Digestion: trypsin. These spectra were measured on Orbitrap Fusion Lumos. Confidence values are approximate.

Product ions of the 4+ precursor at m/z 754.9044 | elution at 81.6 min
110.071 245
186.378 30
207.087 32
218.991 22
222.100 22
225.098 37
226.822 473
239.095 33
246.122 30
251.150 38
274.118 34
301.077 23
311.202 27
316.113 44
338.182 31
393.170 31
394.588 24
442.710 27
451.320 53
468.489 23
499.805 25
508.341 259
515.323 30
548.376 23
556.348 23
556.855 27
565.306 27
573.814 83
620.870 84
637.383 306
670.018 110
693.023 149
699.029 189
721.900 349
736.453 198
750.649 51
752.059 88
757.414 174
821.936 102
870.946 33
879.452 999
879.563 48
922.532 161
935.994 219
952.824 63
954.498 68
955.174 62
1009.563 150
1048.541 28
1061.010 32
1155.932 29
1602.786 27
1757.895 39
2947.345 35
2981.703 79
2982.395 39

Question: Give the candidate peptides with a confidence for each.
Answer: [TMTpro]-ARPQQILESDAEDIHSWVEGK[TMTpro]
Estimated probability: 99%

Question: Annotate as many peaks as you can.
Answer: 451.320: y1, 508.341: y2, 637.383: y3, 736.453: y4, 922.532: y5, 1009.563: y6, 573.814: y7^2, 499.805: b6^2, 556.348: b7^2, 620.870: b8^2, 721.900: b10^2, 757.414: b11^2, 821.936: b12^2, 1757.895: b13, 879.452: b13^2, 935.994: b14^2, 670.018: b15^3, 699.029: b16^3, 565.306: y7-NH3^2, 515.323: b2-NH3, 870.946: b13-NH3^2, 750.649: parent-NH3^4, 207.087: internal HS-H2O, 225.098: internal HS, 246.122: internal SW-CO, 251.150: internal IH, 274.118: internal SW, 316.113: internal DAE, 338.182: internal IHS, 110.071: immonium H

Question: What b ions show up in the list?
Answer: b6, b7, b8, b10, b11, b12, b13, b14, b15 and b16.

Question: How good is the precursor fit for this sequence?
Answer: Error in ppm: -0.9 (calculated m/z 754.9050).

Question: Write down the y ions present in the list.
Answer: y1, y2, y3, y4, y5, y6 and y7.

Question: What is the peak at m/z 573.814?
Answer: Ion: y7^2. m/z: 573.814. Corresponds to the last 7 residues (HSWVEGK), charge 2+.